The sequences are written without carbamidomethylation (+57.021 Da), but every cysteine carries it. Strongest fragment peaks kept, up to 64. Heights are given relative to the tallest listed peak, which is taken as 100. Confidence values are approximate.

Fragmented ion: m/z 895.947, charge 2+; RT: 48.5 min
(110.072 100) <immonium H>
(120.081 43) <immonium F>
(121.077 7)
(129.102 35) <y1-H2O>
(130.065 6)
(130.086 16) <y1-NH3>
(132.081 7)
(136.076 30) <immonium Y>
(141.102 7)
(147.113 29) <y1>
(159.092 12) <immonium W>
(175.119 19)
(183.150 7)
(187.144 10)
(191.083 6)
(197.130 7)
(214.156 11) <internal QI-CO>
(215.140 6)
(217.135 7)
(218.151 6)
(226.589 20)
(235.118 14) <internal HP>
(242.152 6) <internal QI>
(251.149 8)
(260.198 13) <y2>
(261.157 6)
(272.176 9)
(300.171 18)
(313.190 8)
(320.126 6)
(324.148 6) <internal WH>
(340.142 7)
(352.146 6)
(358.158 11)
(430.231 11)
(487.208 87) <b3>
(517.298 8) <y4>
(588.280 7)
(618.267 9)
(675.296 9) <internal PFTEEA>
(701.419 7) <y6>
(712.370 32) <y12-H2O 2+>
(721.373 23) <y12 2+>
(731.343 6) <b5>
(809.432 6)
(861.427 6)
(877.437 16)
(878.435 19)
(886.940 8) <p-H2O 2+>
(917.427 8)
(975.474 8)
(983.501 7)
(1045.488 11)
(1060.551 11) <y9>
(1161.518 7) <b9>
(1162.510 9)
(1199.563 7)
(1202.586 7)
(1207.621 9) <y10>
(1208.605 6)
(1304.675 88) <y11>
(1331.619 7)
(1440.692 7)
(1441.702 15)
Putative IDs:
#1 YWHPFTEEAIEQIK (near certain, 99%)
Formula: C85H119N19O24 | Share of listed intensity explained: 63% | Bonds covered: 9 of 13 | Residues whose order the peaks leave open: Y1-W2, T6-E8, E11-Q12

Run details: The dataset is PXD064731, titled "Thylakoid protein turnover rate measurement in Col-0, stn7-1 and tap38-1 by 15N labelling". Species of origin: Arabidopsis thaliana. The study asks how state transitions affect thylakoid protein turnover in Arabidopsis. In vivo 15N labelling was used to measure turnover rates in wild type Col-0 and in stn7-1 and tap38-1 knockout mutants, which are locked in State I and State II respectively. Only two wild-type runs, at labelling time points T0 and T1, are present here. Conditions of this sample: strain: Col-0; genotype: wild type; treatment: 15N metabolic labelling. Enzyme used for proteolysis: trypsin. Acquired on Orbitrap Exploris 240 with HCD.